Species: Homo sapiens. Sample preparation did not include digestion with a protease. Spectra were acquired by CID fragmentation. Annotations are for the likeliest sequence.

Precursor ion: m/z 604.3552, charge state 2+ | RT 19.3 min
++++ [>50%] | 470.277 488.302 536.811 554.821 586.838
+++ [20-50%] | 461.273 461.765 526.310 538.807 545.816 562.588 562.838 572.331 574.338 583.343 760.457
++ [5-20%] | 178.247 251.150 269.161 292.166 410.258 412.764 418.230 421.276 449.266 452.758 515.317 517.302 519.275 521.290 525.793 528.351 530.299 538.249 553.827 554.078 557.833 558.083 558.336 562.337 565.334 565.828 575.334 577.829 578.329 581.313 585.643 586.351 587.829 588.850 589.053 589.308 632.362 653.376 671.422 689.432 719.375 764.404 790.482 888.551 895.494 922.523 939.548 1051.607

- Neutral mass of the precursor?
  The expression (m/z − 1.00728) × 2 evaluates to 1206.696 Da.

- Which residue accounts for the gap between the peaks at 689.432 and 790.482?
  gap=101.050; residue=threonine (T); residue mass=101.048

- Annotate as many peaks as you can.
  418.230 → y_4
519.275 → y_5 +T
632.362 → y_6 +L
760.457 → y_7 +K
888.551 → y_8 +K
1051.607 → y_9 +Y
526.310 → y_9++
689.432 → b_6
790.482 → b_7 +T
488.302 → b_9++ +GK
545.816 → b_10++ +D
517.302 → y_9-H2O++
558.336 → b_5-H2O
671.422 → b_6-H2O
536.811 → b_10-H2O++
292.166 → a_3

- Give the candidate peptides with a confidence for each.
  GVYKKLTGKDV (secure)